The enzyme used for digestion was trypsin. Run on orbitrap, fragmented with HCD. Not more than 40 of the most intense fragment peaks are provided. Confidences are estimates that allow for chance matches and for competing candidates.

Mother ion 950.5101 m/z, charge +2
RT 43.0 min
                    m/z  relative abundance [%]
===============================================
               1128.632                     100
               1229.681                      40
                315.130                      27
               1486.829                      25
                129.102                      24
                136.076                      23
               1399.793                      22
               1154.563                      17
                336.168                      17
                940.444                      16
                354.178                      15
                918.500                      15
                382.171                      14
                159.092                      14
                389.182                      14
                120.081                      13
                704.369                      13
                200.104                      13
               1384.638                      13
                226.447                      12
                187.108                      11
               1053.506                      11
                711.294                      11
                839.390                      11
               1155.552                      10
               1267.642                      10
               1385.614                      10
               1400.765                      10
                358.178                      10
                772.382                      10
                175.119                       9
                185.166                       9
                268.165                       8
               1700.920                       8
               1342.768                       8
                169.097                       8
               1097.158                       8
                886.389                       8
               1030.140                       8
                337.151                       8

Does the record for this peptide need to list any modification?
None.

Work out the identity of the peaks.
175.119 [y1 +R], 704.369 [y7], 918.500 [y9 +TL], 1128.632 [y11 +PI], 1229.681 [y12 +T], 1342.768 [y13 +L], 1399.793 [y14 +G], 1486.829 [y15 +S], 1700.920 [y17 +DV], 200.104 [b2 +AQ], 315.130 [b3 +D], 772.382 [b8], 169.097 [int(VS-H2O)], 187.108 [int(VS)]

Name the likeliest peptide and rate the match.
AQDVSGLTPITLGSSANLR
Confidence in the match: 0.99

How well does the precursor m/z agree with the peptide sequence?
Theory gives m/z 950.5104; the error is then -0.3 ppm.

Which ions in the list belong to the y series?
y1, y7, y9, y11, y12, y13, y14, y15 and y17.

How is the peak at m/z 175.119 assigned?
m/z 175.119 = y1; the last residue (R), charge 1+.